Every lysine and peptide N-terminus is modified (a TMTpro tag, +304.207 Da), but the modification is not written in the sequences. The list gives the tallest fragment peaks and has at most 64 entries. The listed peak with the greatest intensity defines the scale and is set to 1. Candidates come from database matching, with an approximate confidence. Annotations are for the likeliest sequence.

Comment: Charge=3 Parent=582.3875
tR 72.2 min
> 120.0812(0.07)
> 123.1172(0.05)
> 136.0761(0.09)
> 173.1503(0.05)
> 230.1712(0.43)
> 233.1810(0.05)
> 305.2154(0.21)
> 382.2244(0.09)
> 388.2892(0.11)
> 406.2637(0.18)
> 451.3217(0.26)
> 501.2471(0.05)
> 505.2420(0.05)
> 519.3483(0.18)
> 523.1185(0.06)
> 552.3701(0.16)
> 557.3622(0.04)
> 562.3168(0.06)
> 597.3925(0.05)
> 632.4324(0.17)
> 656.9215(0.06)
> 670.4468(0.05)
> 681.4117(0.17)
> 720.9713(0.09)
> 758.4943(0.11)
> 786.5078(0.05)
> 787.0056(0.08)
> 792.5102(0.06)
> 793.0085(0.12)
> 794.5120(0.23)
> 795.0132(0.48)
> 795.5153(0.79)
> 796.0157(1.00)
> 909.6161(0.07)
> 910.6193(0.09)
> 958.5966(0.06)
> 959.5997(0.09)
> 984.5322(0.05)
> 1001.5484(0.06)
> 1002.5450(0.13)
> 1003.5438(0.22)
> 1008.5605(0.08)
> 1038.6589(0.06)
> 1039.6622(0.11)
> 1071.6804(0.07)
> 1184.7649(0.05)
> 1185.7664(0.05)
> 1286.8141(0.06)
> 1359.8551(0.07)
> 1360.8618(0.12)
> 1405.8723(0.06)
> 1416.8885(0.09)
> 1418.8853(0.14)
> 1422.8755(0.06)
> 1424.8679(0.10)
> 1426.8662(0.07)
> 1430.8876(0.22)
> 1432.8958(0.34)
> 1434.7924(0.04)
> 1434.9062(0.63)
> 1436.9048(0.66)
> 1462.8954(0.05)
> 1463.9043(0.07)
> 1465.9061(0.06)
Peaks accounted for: intact tag = 305.2154, b1 = 406.2637, y1 = 451.3217, b2 = 519.3483, y2 = 552.3701, y4^2+ = 557.3622, b5^2+ = 597.3925, b3 = 632.4324, y6^2+ = 670.4468, y3 = 681.4117
Peptide call: TLLKETK
Probability: 90%
Modified residues: only the fixed ones; Elemental formula: C61[13C]21H144N12[15N]6O21; Monoisotopic mass: 1744.1280 Da; Mass error: +7.2 ppm; Matched intensity: 15%; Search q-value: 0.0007; Protein match: Transcription elongation regulator 1 (Tcerg1, Q8CGF7); Order not fixed by the main ion series: none

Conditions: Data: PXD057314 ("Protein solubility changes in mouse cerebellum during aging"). Organism: Mus musculus. Digest: trypsin. Acquired on Orbitrap Exploris 480 with HCD.